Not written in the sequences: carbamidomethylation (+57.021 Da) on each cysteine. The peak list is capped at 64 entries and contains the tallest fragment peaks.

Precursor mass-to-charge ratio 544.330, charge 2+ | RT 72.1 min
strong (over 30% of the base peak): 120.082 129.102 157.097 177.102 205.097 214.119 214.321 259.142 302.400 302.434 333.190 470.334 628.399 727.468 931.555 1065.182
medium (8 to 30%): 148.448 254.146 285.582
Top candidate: GVGFVASPLLK
Probability correct: 99%
Monoisotopic mass: 1086.6437 Da; Explained intensity: 63%; Backbone bonds with an ion: 5 of 10; Species: Homo sapiens; Residues the ladder does not order: G1-V2, A6-S7, P8-K11
Marked peaks: 470.334 is y4, 628.399 is y6, 727.468 is y7, 931.555 is y9, 157.097 is b2, 214.119 is b3, 129.102 is a2, 177.102 is int. GF-CO, 205.097 is int. GF, 120.082 is Imm-F

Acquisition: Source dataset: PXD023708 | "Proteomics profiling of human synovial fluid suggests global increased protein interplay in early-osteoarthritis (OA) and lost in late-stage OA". The biological source of the sample is Homo sapiens. Sample conditions: material: synovial fluid. The sample was digested using trypsin. The mass spectrometer used was Q Exactive HF-X, with HCD as the fragmentation method.